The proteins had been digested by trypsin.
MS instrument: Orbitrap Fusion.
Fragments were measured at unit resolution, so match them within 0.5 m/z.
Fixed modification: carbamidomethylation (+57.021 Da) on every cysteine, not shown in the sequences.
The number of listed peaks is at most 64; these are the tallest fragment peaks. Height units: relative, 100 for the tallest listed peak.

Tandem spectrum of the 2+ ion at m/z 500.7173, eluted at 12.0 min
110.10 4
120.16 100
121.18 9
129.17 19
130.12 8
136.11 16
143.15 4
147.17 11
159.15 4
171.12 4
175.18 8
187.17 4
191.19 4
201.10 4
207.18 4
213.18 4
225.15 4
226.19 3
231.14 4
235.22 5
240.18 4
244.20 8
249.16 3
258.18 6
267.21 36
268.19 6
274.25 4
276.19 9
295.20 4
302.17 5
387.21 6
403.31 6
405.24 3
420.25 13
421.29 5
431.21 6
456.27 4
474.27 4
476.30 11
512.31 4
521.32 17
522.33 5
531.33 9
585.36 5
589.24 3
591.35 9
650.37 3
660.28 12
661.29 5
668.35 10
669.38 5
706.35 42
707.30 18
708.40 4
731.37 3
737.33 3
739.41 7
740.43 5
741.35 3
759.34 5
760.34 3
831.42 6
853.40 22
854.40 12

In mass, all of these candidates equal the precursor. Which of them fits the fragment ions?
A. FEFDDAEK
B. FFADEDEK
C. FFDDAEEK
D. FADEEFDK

Option C: FFDDAEEK. Matched b and y ions stand at 5 for A, 6 for B, 8 for C and 4 for D.

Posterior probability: 99%
What each peak is:
129.17	y1-H2O+
147.17	y1+
258.18	y2-H2O+
267.21	a2+
276.19	y2+
295.20	b2+
387.21	y3-H2O+
405.24	y3+
476.30	y4+
591.35	y5+
706.35	y6+
853.40	y7+
854.40	b7+